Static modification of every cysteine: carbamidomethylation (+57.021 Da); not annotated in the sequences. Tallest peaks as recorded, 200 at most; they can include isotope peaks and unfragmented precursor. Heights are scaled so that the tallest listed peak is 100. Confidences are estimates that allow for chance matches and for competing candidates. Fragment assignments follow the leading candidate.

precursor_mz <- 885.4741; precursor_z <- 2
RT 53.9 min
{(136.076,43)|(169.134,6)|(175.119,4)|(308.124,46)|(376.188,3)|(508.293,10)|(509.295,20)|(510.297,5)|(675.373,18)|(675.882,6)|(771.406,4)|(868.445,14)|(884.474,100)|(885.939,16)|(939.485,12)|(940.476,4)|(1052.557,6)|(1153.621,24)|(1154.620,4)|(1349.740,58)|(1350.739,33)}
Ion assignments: 868.445 is y7; 939.485 is y8 +A; 1052.557 is y9 +L; 1153.621 is y10 +T; 1349.740 is y12 +PV; 675.373 is y12++; 308.124 is b3 +SGY; 136.076 is imm(Y); 1154.620 is y10 isotope; 1350.739 is y12 isotope
Best candidate: SGYLPVTLAAYEETKK [90%]
Calculated monoisotopic mass: 1768.9247 Da
Mass error: +5.0 ppm
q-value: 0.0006
From protein: sn-glycerol-3-phosphate-binding periplasmic protein UgpB (ugpB, Q578E6)
Organism: Brucella abortus
Order taken from the database: S1-Y3, P5-V6, A10-K16

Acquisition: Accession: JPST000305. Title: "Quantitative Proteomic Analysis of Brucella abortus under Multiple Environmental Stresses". Material from Brucella abortus was analysed. Conditions of this sample: strain: 104-M; material: cells. Peptides were produced with trypsin as the protease. Instrument used: Q Exactive.